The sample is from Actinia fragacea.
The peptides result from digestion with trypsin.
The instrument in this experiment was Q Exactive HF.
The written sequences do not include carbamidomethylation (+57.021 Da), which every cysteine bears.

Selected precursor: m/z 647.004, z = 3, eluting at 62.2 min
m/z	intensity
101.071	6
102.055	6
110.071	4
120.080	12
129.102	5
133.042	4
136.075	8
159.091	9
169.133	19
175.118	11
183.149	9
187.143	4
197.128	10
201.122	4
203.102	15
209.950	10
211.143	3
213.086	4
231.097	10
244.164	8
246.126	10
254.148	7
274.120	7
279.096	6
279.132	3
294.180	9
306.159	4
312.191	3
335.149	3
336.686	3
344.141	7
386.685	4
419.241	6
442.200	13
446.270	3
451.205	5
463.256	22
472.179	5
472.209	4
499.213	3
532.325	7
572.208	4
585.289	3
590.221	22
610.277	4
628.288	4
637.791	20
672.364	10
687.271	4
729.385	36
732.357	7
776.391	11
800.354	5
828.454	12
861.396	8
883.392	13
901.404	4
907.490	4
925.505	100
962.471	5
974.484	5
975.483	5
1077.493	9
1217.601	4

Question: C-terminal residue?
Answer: Arginine (R)

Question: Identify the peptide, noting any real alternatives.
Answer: CIDSGGPITIPVGPETLGR (very strong, 99%)

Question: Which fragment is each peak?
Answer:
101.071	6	unassigned
102.055	6	imm(E)
110.071	4	unassigned
120.080	12	unassigned
129.102	5	unassigned
133.042	4	a1+
136.075	8	unassigned
159.091	9	unassigned
169.133	19	int PV-CO
175.118	11	y1+
183.149	9	int PI-CO
187.143	4	unassigned
197.128	10	int PV
201.122	4	unassigned
203.102	15	int ET-CO
209.950	10	unassigned
211.143	3	int PI
213.086	4	int ET-H2O
231.097	10	int ET
244.164	8	unassigned
246.126	10	a2+
254.148	7	int PVG
274.120	7	b2+
279.096	6	unassigned
279.132	3	unassigned
294.180	9	int PIT-H2O
306.159	4	unassigned
312.191	3	int PIT
335.149	3	unassigned
336.686	3	y6++
344.141	7	unassigned
386.685	4	unassigned
419.241	6	unassigned
442.200	13	unassigned
446.270	3	y4+
451.205	5	unassigned
463.256	22	y9++
472.179	5	unassigned
472.209	4	unassigned
499.213	3	unassigned
532.325	7	unassigned
572.208	4	b6-H2O+
585.289	3	unassigned
590.221	22	b6+
610.277	4	unassigned
628.288	4	unassigned
637.791	20	unassigned
672.364	10	y6+
687.271	4	b7+
729.385	36	y7+
732.357	7	unassigned
776.391	11	unassigned
800.354	5	b8+
828.454	12	y8+
861.396	8	unassigned
883.392	13	b9-H2O+
901.404	4	b9+
907.490	4	y9-H2O+
925.505	100	y9+
962.471	5	unassigned
974.484	5	unassigned
975.483	5	unassigned
1077.493	9	unassigned
1217.601	4	unassigned

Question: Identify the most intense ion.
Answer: It is y9+ at m/z 925.505: the last 9 residues (PVGPETLGR), charge 1+.